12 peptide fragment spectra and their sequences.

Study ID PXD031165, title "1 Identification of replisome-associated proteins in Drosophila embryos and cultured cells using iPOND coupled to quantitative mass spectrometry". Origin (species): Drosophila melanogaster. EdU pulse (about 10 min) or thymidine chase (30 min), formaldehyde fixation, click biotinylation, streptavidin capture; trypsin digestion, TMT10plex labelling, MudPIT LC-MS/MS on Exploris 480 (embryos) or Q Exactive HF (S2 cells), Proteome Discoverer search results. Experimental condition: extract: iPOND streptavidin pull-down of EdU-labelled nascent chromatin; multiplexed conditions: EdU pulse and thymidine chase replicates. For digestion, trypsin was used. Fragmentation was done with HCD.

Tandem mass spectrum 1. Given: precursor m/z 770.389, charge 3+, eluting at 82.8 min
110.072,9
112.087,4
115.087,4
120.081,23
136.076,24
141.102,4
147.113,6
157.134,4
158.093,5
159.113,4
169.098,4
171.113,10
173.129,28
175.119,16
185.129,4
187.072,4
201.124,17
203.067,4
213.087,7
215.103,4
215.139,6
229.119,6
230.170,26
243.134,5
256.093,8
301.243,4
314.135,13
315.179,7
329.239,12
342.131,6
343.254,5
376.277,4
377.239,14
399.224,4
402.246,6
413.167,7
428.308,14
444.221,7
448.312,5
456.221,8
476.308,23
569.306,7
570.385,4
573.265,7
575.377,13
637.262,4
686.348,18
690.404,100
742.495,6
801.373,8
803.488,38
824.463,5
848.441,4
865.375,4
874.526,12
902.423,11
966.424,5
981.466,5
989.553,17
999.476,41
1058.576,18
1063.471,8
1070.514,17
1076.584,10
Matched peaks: [(175.119, "y1 +R"), (637.262, "y5"), (865.375, "y7 +DI"), (966.424, "y8 +T"), (1063.471, "y9 +P"), (377.239, "b1 +[TMT6plex]-F"), (476.308, "b2 +V"), (575.377, "b3 +V"), (690.404, "b4 +D"), (803.488, "b5 +L"), (874.526, "b6 +A"), (989.553, "b7 +D"), (1076.584, "b8 +S"), (158.093, "y1-NH3"), (315.179, "y3-CH4SO"), (444.221, "y4-CH4SO"), (573.265, "y5-CH4SO"), (686.348, "y6-CH4SO"), (902.423, "y8-CH4SO"), (999.476, "y9-CH4SO"), (1070.514, "y10-CH4SO"), (801.373, "y15-H2O++"), (1058.576, "b8-H2O"), (448.312, "a2"), (141.102, "int AP-CO"), (157.134, "int LA-CO"), (169.098, "int AP"), (171.113, "int VA"), (185.129, "int LA"), (187.072, "int AD"), (201.124, "int DL-CO"), (203.067, "int DS"), (215.103, "int VD"), (215.139, "int IE-CO"), (229.119, "int DL"), (243.134, "int IE"), (314.135, "int PTD"), (399.224, "int VDLA"), (112.087, "immonium R-NH3"), (120.081, "immonium F"), (230.170, "whole tag")]
Candidate: [TMT6plex]-FVVDLADSVAPTDIEEGM[Oxidation]R (99%)
Formula: C97[13C]4H162N23[15N]O35S | Share of listed intensity explained: 74% | Bond coverage: 13 of 18

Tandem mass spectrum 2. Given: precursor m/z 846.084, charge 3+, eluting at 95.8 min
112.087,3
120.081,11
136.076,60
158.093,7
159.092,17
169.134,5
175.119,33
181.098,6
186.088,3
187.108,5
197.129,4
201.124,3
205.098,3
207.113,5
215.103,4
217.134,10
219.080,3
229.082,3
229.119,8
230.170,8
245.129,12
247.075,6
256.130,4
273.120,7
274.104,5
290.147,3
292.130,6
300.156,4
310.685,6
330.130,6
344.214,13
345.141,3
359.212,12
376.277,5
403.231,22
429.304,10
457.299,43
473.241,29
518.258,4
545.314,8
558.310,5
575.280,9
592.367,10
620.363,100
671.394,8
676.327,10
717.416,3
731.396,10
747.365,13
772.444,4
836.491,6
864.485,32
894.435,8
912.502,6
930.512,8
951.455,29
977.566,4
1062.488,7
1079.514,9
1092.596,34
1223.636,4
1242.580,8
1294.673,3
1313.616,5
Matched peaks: [(175.119, "y1 +R"), (290.147, "y2 +D"), (403.231, "y3 +I"), (518.258, "y4 +D"), (575.280, "y5 +G"), (676.327, "y6 +T"), (747.365, "y7 +A"), (894.435, "y8 +F"), (951.455, "y9 +G"), (1079.514, "y10 +Q"), (1242.580, "y11 +Y"), (1313.616, "y12 +A"), (344.214, "b1 +[TMT6plex]-N"), (457.299, "b2 +L"), (620.363, "b3 +Y"), (717.416, "b4 +P"), (864.485, "b5 +F"), (977.566, "b6 +I"), (1092.596, "b7 +D"), (1223.636, "b8 +M"), (1294.673, "b9 +A"), (158.093, "y1-NH3"), (273.120, "y2-NH3"), (1062.488, "y10-NH3"), (429.304, "a2"), (592.367, "a3"), (836.491, "a5"), (186.088, "int QG"), (201.124, "int ID-CO"), (205.098, "int GF"), (217.134, "int PF-CO"), (219.080, "int DM-CO"), (229.119, "int ID"), (245.129, "int PF"), (247.075, "int DM"), (274.104, "int TGD"), (292.130, "int YQ"), (345.141, "int ATGD"), (473.241, "int PFID"), (112.087, "immonium R-NH3"), (120.081, "immonium F"), (136.076, "immonium Y"), (230.170, "whole tag")]
Candidate: [TMT6plex]-NLYPFIDMAYQGFATGDIDR (99%)
Formula: C113[13C]4H171N26[15N]O34S | Share of listed intensity explained: 82% | Bond coverage: 19 of 19

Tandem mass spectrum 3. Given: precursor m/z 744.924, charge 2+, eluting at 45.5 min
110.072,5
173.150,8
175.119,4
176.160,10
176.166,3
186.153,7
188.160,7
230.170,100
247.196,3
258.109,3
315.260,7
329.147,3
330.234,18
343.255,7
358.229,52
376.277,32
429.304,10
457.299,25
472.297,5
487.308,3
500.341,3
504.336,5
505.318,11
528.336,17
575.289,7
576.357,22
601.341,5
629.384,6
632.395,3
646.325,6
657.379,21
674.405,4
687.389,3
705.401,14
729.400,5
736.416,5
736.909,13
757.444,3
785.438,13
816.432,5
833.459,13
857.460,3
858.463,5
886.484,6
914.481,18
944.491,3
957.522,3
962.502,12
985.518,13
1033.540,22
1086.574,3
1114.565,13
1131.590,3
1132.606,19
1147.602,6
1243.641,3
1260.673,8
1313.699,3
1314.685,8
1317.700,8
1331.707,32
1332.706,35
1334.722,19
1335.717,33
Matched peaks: [(376.277, "y1 +K[TMT6plex]"), (504.336, "y2 +Q"), (632.395, "y3 +Q"), (343.255, "b1 +[TMT6plex]-I"), (472.297, "b2 +E"), (601.341, "b3 +E"), (729.400, "b4 +Q"), (857.460, "b5 +Q"), (985.518, "b6 +Q"), (487.308, "y2-NH3"), (315.260, "a1"), (957.522, "a6"), (736.416, "precursor-NH3++"), (230.170, "whole tag")]
Candidate: [TMT6plex]-IEEQQQQK[TMT6plex] (90%)
Formula: C58[13C]8H111N15[15N]2O21 | Share of listed intensity explained: 25% | Bond coverage: 7 of 7
Another precursor seems to contribute: [TMT6plex]-QVAQQEAEK[TMT6plex], charge 2, m/z 744.92; its peaks: b2 457.299, y2 505.318, b3 528.336, y3 576.357, y4 705.401, y5 833.459

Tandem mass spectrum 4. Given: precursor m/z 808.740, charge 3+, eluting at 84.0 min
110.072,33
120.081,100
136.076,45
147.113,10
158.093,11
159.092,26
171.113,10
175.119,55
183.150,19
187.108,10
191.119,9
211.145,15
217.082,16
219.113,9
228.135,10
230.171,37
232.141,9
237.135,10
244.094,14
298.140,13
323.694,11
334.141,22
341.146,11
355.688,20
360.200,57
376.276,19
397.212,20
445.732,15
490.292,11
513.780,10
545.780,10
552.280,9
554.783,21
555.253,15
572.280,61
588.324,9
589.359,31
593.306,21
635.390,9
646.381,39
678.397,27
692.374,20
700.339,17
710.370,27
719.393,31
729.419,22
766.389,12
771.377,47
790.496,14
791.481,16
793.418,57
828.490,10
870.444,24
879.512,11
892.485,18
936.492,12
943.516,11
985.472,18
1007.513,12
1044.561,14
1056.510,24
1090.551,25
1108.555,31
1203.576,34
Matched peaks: [(175.119, "y1 +R"), (232.141, "y2 +G"), (360.200, "y3 +Q"), (572.280, "y5 +PD"), (700.339, "y6 +Q"), (771.377, "y7 +A"), (870.444, "y8 +V"), (985.472, "y9 +D"), (1056.510, "y10 +A"), (1203.576, "y11 +F"), (490.292, "b2 +[TMT6plex]-M[Oxidation]L"), (589.359, "b3 +V"), (646.381, "b4 +G"), (793.418, "b5 +M[Oxidation]"), (892.485, "b6 +V"), (1007.513, "b7 +D"), (1108.555, "b8 +T"), (158.093, "y1-NH3"), (555.253, "y5-NH3"), (729.419, "b5-CH4SO"), (828.490, "b6-CH4SO"), (943.516, "b7-CH4SO"), (1044.561, "b8-CH4SO"), (1090.551, "b8-H2O"), (171.113, "int VA"), (191.119, "int FA-CO"), (217.082, "int DT"), (219.113, "int FA"), (244.094, "int DQ"), (334.141, "int FAD"), (341.146, "int QPD"), (120.081, "immonium F"), (230.171, "whole tag")]
Candidate: [TMT6plex]-M[Oxidation]LVGM[Oxidation]VDTIFADVAQPDQGR (99%)
Formula: C101[13C]4H171N26[15N]O34S2 | Share of listed intensity explained: 62% | Bond coverage: 17 of 19

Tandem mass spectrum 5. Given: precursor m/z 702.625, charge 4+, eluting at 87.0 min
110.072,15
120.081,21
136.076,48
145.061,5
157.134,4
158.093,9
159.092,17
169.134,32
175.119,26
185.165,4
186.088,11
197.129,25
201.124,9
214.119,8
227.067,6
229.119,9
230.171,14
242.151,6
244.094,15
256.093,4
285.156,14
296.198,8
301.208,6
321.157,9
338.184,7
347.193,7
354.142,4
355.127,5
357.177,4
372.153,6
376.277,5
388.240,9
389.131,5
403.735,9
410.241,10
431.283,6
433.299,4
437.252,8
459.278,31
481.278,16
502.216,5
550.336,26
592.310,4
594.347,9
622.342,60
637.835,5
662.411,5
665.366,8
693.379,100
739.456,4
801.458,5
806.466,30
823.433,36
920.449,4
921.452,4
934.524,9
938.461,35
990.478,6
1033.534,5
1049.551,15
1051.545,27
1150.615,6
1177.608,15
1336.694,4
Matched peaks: [(175.119, "y1 +R"), (338.184, "y2 +Y"), (437.252, "y3 +V"), (550.336, "y4 +I"), (665.366, "y5 +D"), (823.433, "y7 +GT"), (938.461, "y8 +D"), (1051.545, "y9 +I"), (1150.615, "y10 +V"), (301.208, "b1 +[TMT6plex]-A"), (388.240, "b2 +S"), (459.278, "b3 +A"), (622.342, "b4 +Y"), (693.379, "b5 +A"), (806.466, "b6 +L"), (934.524, "b7 +Q"), (1049.551, "b8 +D"), (1177.608, "b9 +Q"), (158.093, "y1-NH3"), (321.157, "y2-NH3"), (920.449, "y8-H2O"), (1033.534, "y9-H2O"), (431.283, "a3"), (594.347, "a4"), (169.134, "int PV-CO"), (186.088, "int NA"), (197.129, "int PV"), (201.124, "int ID-CO"), (214.119, "int VN"), (229.119, "int ID"), (242.151, "int LQ"), (244.094, "int QD"), (285.156, "int VNA"), (296.198, "int PVV"), (357.177, "int LQD"), (372.153, "int QDQ"), (389.131, "int DGTD"), (410.241, "int PVVN"), (481.278, "int PVVNA"), (136.076, "immonium Y"), (230.171, "whole tag"), (921.452, "y8-H2O 13C")]
Candidate: [TMT6plex]-ASAYALQDQPVVNAVIDGTDIVYR (99%)
Formula: C122[13C]4H200N31[15N]O40 | Share of listed intensity explained: 83% | Bond coverage: 18 of 23

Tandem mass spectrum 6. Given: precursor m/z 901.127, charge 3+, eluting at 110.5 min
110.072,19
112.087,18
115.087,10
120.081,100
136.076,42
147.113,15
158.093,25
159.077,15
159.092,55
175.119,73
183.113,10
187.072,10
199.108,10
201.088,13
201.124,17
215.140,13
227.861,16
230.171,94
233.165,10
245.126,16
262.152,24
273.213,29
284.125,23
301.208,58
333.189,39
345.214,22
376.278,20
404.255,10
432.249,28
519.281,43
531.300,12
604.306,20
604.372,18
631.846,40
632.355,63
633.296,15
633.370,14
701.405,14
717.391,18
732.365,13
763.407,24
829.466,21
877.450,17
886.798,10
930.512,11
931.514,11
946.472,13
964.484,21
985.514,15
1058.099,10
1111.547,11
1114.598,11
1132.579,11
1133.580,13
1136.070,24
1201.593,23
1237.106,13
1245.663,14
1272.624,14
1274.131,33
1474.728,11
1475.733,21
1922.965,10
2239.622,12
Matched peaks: [(175.119, "y1 +R"), (262.152, "y2 +S"), (333.189, "y3 +A"), (604.306, "y6 +AAE"), (717.391, "y7 +I"), (631.846, "y11++"), (301.208, "b1 +[TMT6plex]-A"), (432.249, "b2 +M"), (519.281, "b3 +S"), (763.407, "b5 +IM"), (877.450, "b6 +N"), (964.484, "b7 +S"), (1111.547, "b8 +F"), (158.093, "y1-NH3"), (245.126, "y2-NH3"), (985.514, "y9-NH3"), (1132.579, "y10-NH3"), (1245.663, "y11-NH3"), (1474.728, "y13-NH3"), (946.472, "b7-H2O"), (273.213, "a1"), (404.255, "a2"), (159.077, "int AS"), (183.113, "int SI-H2O"), (201.088, "int AE"), (201.124, "int SI"), (112.087, "immonium R-NH3"), (120.081, "immonium F"), (230.171, "whole tag"), (1133.580, "y10-NH3 13C")]
Candidate: [TMT6plex]-AMSIMNSFVNDIFERIAAEASR (99%)
Formula: C114[13C]4H190N31[15N]O36S2 | Share of listed intensity explained: 57% | Bond coverage: 13 of 21

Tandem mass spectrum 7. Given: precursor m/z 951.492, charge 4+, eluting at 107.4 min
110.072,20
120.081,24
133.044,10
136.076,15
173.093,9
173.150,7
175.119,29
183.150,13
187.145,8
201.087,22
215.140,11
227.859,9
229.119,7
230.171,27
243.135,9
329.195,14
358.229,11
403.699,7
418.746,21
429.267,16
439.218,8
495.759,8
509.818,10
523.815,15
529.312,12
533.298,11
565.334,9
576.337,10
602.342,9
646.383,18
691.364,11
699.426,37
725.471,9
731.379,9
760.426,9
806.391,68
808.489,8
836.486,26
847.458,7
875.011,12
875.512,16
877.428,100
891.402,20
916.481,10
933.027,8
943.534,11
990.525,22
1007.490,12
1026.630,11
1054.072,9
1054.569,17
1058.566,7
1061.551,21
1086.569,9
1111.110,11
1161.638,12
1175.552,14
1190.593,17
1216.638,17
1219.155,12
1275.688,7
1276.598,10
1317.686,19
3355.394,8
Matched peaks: [(175.119, "y1 +R"), (358.229, "b1 +[TMT6plex]-Q"), (429.267, "b2 +A"), (576.337, "b3 +F"), (691.364, "b4 +D"), (806.391, "b5 +D"), (877.428, "b6 +A"), (1061.551, "b8 +IA"), (1190.593, "b9 +E"), (725.471, "y6-CH4SO"), (1026.630, "y9-CH4SO"), (120.081, "immonium F"), (136.076, "immonium Y"), (230.171, "whole tag")]
Candidate: [TMT6plex]-QAFDDAIAELDTLNEDSYK[TMT6plex]DSTLIM[Oxidation]QLLR (90%)
Formula: C160[13C]8H270N38[15N]2O57S | Share of listed intensity explained: 37% | Bond coverage: 9 of 28

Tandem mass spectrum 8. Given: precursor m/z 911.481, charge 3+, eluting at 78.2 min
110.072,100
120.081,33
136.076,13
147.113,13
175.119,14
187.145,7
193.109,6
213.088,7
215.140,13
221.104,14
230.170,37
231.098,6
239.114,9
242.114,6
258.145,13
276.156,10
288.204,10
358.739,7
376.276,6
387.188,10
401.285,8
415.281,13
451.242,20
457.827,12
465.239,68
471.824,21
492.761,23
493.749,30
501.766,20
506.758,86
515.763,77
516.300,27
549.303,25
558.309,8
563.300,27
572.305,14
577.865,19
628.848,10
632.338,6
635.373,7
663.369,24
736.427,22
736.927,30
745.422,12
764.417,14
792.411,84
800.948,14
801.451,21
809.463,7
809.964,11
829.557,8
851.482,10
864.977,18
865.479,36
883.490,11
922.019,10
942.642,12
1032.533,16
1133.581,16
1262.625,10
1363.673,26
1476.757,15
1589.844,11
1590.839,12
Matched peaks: [(632.338, "y5"), (745.422, "y6 +I"), (1032.533, "y9 +GTE"), (1133.581, "y10 +T"), (1262.625, "y11 +E"), (1363.673, "y12 +T"), (1476.757, "y13 +I"), (1589.844, "y14 +L"), (516.300, "b3 +[TMT6plex]-SAQ"), (663.369, "b4 +F"), (792.411, "b5 +E"), (465.239, "b6++ +H"), (515.763, "b7++ +T"), (572.305, "b8++ +I"), (628.848, "b9++ +L"), (506.758, "b7-H2O++"), (563.300, "b8-H2O++"), (635.373, "a4"), (764.417, "a5"), (187.145, "int TI-CO"), (213.088, "int TE-H2O"), (215.140, "int TI"), (221.104, "int HT-H2O"), (231.098, "int TE"), (239.114, "int HT"), (110.072, "immonium H"), (120.081, "immonium F"), (230.170, "whole tag"), (1590.839, "y14 13C")]
Candidate: [TMT6plex]-SAQFEHTILITETGTEILTRDQ (99%)
Formula: C116[13C]4H195N30[15N]O41 | Share of listed intensity explained: 61% | Bond coverage: 13 of 21

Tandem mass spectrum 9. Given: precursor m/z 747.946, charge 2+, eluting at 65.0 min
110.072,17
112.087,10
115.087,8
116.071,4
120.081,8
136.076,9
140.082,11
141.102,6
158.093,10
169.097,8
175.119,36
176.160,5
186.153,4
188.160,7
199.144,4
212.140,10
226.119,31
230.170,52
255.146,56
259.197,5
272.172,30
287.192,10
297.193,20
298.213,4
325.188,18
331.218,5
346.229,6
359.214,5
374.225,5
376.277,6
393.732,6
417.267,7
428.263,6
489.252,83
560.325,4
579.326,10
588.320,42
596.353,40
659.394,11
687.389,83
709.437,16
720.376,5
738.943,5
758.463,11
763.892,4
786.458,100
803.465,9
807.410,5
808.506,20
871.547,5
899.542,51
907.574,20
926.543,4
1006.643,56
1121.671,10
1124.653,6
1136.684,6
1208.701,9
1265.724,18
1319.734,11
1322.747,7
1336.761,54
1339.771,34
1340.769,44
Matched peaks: [(175.119, "y1 +R"), (272.172, "y2 +P"), (428.263, "y4 +GV"), (596.353, "y6 +PA"), (709.437, "y7 +I"), (808.506, "y8 +V"), (907.574, "y9 +V"), (1006.643, "y10 +V"), (1121.671, "y11 +D"), (1208.701, "y12 +S"), (287.192, "b1 +[TMT6plex]-G"), (374.225, "b2 +S"), (489.252, "b3 +D"), (588.320, "b4 +V"), (687.389, "b5 +V"), (786.458, "b6 +V"), (899.542, "b7 +I"), (1124.653, "b10 +PAG"), (158.093, "y1-NH3"), (255.146, "y2-NH3"), (579.326, "y6-NH3"), (259.197, "a1"), (346.229, "a2"), (560.325, "a4"), (659.394, "a5"), (758.463, "a6"), (871.547, "a7"), (738.943, "precursor-H2O++"), (141.102, "int PA-CO"), (169.097, "int PA"), (199.144, "int VV"), (226.119, "int PAG"), (298.213, "int VVV"), (325.188, "int PAGV"), (112.087, "immonium R-NH3"), (230.170, "whole tag")]
Candidate: [TMT6plex]-GSDVVVIPAGVPR (99%)
Formula: C64[13C]4H116N17[15N]O19 | Share of listed intensity explained: 73% | Bond coverage: 11 of 12

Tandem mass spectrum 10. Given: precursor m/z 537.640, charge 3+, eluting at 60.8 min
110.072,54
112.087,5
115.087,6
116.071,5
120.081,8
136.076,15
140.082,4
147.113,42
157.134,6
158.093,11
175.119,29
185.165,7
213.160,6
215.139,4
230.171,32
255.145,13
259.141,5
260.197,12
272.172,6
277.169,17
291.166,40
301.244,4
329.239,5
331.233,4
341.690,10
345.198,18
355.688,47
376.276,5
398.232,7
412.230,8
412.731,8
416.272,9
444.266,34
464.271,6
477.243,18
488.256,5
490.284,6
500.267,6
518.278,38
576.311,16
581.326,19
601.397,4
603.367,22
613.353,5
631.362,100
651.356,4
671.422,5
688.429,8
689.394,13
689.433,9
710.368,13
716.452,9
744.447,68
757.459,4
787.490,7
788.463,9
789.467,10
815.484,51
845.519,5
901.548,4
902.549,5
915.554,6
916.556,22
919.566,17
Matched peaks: [(175.119, "y1 +R"), (477.243, "y5"), (576.311, "y6 +V"), (689.394, "y7 +L"), (788.463, "y8 +V"), (901.548, "y9 +I"), (345.198, "b1 +[TMT6plex]-D"), (444.266, "b2 +V"), (581.326, "b3 +H"), (291.166, "b3++"), (710.368, "b4 +E"), (355.688, "b4++"), (412.230, "b5++ +I"), (158.093, "y1-NH3"), (259.141, "y2-NH3"), (416.272, "a2"), (110.072, "immonium H"), (112.087, "immonium R-NH3"), (230.171, "whole tag"), (412.731, "b5++ 13C")]
Candidate: [TMT6plex]-DVHEIVLVGGSTR (99%)
Formula: C67[13C]4H120N19[15N]O22 | Share of listed intensity explained: 39% | Bond coverage: 9 of 12

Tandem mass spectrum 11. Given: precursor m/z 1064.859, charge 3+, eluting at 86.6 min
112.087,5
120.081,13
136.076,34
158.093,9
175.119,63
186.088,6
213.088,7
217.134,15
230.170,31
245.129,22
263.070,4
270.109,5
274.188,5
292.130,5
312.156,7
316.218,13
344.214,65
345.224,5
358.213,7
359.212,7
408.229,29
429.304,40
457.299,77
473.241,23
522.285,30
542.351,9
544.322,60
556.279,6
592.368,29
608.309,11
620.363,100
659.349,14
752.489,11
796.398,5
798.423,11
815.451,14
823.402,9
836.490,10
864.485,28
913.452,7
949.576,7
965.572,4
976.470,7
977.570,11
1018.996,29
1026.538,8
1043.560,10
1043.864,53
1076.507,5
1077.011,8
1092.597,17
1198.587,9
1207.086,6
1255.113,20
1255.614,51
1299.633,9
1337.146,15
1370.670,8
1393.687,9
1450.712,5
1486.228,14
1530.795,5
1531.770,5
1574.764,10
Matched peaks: [(175.119, "y1 +R"), (274.188, "y2 +V"), (345.224, "y3 +A"), (544.322, "y5 +AQ"), (659.349, "y6 +D"), (815.451, "y7 +R"), (408.229, "y7++"), (1043.560, "y9 +ID"), (522.285, "y9++"), (608.309, "y11++ +GD"), (796.398, "y15++"), (344.214, "b1 +[TMT6plex]-N"), (457.299, "b2 +L"), (620.363, "b3 +Y"), (864.485, "b5 +PF"), (977.570, "b6 +I"), (1092.597, "b7 +D"), (158.093, "y1-NH3"), (798.423, "y7-NH3"), (913.452, "y8-NH3"), (1026.538, "y9-NH3"), (1198.587, "y11-NH3"), (1299.633, "y12-NH3"), (1370.670, "y13-NH3"), (1574.764, "y15-NH3"), (316.218, "a1"), (429.304, "a2"), (592.368, "a3"), (836.490, "a5"), (949.576, "a6"), (186.088, "int QG"), (217.134, "int PF-CO"), (245.129, "int PF"), (263.070, "int DM[Oxidation]"), (292.130, "int YQ"), (358.213, "int PFI"), (473.241, "int PFID"), (112.087, "immonium R-NH3"), (120.081, "immonium F"), (136.076, "immonium Y"), (230.170, "whole tag")]
Candidate: [TMT6plex]-NLYPFIDM[Oxidation]AYQGFATGDIDRDAQAVR (99%)
Formula: C139[13C]4H215N36[15N]O44S | Share of listed intensity explained: 75% | Bond coverage: 15 of 25

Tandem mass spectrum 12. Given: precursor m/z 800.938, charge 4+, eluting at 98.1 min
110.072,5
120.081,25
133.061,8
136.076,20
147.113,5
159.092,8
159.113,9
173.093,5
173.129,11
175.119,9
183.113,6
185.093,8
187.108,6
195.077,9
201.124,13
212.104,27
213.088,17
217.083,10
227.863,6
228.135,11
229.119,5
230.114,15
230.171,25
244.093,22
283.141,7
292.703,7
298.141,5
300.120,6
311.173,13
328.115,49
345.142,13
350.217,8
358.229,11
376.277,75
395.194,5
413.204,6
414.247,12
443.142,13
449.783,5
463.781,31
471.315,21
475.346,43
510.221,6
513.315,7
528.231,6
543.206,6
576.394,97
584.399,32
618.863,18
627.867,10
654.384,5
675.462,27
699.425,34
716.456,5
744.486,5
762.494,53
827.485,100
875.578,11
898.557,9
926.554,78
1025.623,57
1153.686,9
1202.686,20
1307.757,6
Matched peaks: [(376.277, "y1 +K[TMT6plex]"), (475.346, "y2 +V"), (576.394, "y3 +T"), (675.462, "y4 +V"), (762.494, "y5 +S"), (875.578, "y6 +I"), (1202.686, "y9 +PDD"), (358.229, "b1 +[TMT6plex]-Q"), (471.315, "b2 +L"), (584.399, "b3 +I"), (699.425, "b4 +D"), (827.485, "b5 +Q"), (926.554, "b6 +V"), (1025.623, "b7 +V"), (1153.686, "b8 +Q"), (744.486, "y5-H2O"), (1307.757, "b10-H2O"), (898.557, "a6"), (159.113, "int SV-CO"), (173.093, "int TA"), (173.129, "int LS-CO"), (183.113, "int LS-H2O"), (185.093, "int DP-CO"), (187.108, "int SV"), (201.124, "int LS"), (212.104, "int QT-H2O"), (213.088, "int DP"), (217.083, "int SE"), (228.135, "int QV"), (229.119, "int ID"), (230.114, "int QT"), (244.093, "int DQ"), (328.115, "int DPD"), (345.142, "int TQD"), (443.142, "int DPDD"), (528.231, "int PDDIS"), (230.171, "whole tag")]
Candidate: [TMT6plex]-QLIDQVVQTALSETQDPDDISVTVK[TMT6plex] (99%)
Formula: C133[13C]8H236N32[15N]2O49 | Share of listed intensity explained: 79% | Bond coverage: 15 of 24